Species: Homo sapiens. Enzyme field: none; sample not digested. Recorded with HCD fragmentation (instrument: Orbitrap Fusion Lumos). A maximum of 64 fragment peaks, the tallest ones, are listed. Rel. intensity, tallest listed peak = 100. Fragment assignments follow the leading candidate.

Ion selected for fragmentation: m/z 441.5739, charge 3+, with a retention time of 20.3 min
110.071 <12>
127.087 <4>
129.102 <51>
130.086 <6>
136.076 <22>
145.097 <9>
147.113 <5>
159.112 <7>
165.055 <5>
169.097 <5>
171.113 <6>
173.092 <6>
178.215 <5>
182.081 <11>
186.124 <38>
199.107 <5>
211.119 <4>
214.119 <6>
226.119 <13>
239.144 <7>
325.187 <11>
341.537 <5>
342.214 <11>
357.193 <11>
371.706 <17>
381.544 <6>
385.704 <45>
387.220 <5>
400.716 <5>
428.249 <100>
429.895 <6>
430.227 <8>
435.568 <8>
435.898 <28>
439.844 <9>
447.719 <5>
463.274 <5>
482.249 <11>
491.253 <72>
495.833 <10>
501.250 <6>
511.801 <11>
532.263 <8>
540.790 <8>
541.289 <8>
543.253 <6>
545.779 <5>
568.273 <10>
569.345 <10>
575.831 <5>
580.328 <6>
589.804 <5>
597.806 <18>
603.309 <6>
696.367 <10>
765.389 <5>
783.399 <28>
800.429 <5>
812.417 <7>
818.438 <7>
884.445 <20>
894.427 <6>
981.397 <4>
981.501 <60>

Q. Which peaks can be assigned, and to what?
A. y1 +Y = 182.08, y4 +RET = 568.27, y5 +K = 696.37, y6 +S = 783.40, y7 +T = 884.45, y8 +P = 981.50, y8++ = 491.25, y9++ +V = 540.79, y10++ +N = 597.81, b3 +KNV = 342.21, y6-H2O = 765.39, y8-H2O++ = 482.25, b2-NH3 = 226.12, b3-NH3 = 325.19, p-H2O+++ = 435.57, p-NH3+++ = 435.90, Y immonium = 136.08, y9++ M+1 = 541.29

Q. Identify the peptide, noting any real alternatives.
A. KNVPTSKRETY
P(correct): 0.99
Alternative assignments: nothing close

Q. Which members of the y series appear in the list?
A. y1, y4, y5, y6, y7, y8, y9 and y10.

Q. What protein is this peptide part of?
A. Small ribosomal subunit protein uS9m (MRPS9, P82933), residues 59 to 69.

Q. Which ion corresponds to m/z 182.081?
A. m/z 182.081 is assigned as y1, that is, the last residue (Y), charge 1+.

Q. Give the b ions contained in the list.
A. b3.